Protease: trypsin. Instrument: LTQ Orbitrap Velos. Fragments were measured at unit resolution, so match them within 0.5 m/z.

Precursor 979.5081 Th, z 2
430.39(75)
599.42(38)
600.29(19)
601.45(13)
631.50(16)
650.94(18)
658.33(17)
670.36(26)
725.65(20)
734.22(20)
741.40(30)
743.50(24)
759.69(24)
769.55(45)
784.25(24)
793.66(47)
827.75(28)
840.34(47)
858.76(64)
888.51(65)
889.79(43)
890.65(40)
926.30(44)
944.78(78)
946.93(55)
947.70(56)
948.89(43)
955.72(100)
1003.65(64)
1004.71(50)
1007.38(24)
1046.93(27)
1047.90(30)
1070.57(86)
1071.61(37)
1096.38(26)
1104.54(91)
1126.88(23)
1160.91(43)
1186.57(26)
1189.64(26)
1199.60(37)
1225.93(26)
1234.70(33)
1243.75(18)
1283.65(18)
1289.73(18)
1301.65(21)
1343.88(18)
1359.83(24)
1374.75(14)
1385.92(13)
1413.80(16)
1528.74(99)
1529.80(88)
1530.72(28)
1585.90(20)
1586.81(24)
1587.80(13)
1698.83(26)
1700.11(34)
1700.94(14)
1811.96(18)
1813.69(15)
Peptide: IERAEAVADDETLDGLIK (very high, 99%)
Chemical formula: C83H140N22O32; Calculated mass: 1957.0004 Da; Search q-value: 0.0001
Assignments:
- y4, 430.39
- y6, 658.33
- y7, 759.69
- y8, 888.51
- y9, 1003.65
- y11, 1189.64
- y13, 1359.83
- y16^2, 858.76
- b5, 599.42
- b6, 670.36
- b7, 769.55
- b10, 1070.57
- b11, 1199.60
- b12^2, 650.94
- b13, 1413.80
- b14, 1528.74
- b15, 1585.90
- b15^2, 793.66
- b16, 1698.83
- b17, 1811.96
- b12-17, 1283.65
- a7, 741.40
- b5 13C, 600.29
- y9 13C, 1004.71
- b10 13C, 1071.61
- b14 13C, 1529.80
- b15 13C, 1586.81